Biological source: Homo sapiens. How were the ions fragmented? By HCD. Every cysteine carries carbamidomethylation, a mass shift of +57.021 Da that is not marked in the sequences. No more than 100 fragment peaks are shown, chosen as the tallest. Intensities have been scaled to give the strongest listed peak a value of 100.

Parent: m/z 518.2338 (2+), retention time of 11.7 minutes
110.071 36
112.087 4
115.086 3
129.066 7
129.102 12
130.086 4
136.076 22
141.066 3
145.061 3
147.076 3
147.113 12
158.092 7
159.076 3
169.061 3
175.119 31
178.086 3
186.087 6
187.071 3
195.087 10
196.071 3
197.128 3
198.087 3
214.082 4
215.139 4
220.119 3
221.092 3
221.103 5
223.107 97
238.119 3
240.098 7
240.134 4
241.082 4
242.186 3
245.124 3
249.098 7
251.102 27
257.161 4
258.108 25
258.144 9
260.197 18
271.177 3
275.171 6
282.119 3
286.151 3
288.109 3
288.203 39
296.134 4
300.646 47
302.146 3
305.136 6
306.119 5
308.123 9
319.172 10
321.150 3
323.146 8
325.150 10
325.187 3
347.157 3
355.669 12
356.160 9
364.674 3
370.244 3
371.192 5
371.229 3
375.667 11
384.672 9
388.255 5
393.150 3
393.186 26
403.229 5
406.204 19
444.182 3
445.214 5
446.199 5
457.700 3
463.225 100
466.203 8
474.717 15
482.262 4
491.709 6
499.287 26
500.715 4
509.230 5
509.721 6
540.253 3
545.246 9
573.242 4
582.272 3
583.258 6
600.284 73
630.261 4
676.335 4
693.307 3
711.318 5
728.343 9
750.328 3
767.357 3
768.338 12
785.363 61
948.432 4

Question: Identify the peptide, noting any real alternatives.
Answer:
1. SYGQHGSGSR (confidence 99%)

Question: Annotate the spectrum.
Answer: [(175.119, "y1"), (319.172, "y3"), (406.204, "y4"), (463.225, "y5"), (600.284, "y6"), (300.646, "y6^2"), (728.343, "y7"), (364.674, "y7^2"), (785.363, "y8"), (393.186, "y8^2"), (948.432, "y9"), (474.717, "y9^2"), (251.102, "b2"), (308.123, "b3"), (573.242, "b5"), (630.261, "b6"), (158.092, "y1-NH3"), (245.124, "y2-NH3"), (302.146, "y3-NH3"), (445.214, "y5-H2O"), (446.199, "y5-NH3"), (582.272, "y6-H2O"), (583.258, "y6-NH3"), (711.318, "y7-NH3"), (355.669, "y7-H2O^2"), (356.160, "y7-NH3^2"), (767.357, "y8-H2O"), (768.338, "y8-NH3"), (384.672, "y8-NH3^2"), (466.203, "y9-NH3^2"), (223.107, "a2"), (545.246, "a5"), (509.230, "precursor-H2O^2"), (509.721, "precursor-NH3^2"), (145.061, "int. GS"), (186.087, "int. GQ"), (195.087, "int. HG"), (221.092, "int. YG"), (282.119, "int. HGS"), (323.146, "int. GQH"), (110.071, "imm. H"), (112.087, "imm. R-NH3"), (136.076, "imm. Y")]

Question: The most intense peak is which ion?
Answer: The peak at m/z 463.225 is the ion y5, which here means the last 5 residues (GSGSR), charge 1+.

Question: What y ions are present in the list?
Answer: y1, y3, y4, y5, y6, y7, y8 and y9.